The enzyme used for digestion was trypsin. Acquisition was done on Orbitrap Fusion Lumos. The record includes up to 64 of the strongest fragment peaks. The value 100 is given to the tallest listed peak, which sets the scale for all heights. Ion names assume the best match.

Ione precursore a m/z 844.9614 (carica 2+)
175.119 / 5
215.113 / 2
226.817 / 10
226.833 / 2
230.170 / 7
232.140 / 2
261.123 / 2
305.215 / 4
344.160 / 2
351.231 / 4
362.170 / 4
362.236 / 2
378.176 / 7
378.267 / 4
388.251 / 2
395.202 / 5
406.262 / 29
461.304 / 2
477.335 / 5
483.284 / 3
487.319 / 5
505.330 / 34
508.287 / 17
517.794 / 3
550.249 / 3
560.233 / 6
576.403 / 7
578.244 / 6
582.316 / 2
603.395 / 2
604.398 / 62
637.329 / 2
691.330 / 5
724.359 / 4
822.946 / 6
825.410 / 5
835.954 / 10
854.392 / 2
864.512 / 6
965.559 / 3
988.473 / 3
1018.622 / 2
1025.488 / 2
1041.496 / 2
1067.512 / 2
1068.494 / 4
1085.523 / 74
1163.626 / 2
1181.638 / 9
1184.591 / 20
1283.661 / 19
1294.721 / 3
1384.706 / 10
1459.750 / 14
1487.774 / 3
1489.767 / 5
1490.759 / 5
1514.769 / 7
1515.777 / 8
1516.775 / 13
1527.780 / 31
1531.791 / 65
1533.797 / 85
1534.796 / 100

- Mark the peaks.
  y(1) (175.119), y(2)-NH3 (215.113), y(2) (232.140), PY internal (261.123), tag ion (305.215), PYT-H2O internal (344.160), PYT internal (362.170), y(3)-NH3 (378.176), a(1) (378.267), y(3) (395.202), b(1) (406.262), a(2) (477.335), b(2)-H2O (487.319), b(2) (505.330), y(4) (508.287), a(3) (576.403), PYTSE internal (578.244), b(3) (604.398), y(5) (637.329), PYTSEI internal (691.330), y(6) (724.359), y(7) (825.410), parent-H2O 2+ (835.954), b(5) (864.512), b(6) (965.559), y(8) (988.473), y(9)-H2O (1067.512), y(9)-NH3 (1068.494), y(9) (1085.523), b(8)-H2O (1163.626), b(8) (1181.638), y(10) (1184.591), y(11) (1283.661), b(9) (1294.721)

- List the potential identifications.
  (+304.21)-TVVPYTSEIYGR
Estimated confidence: firm, 99%

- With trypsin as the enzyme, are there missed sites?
  Zero.

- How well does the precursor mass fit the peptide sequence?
  By calculation the m/z is 844.9626, which means an error of -1.4 ppm.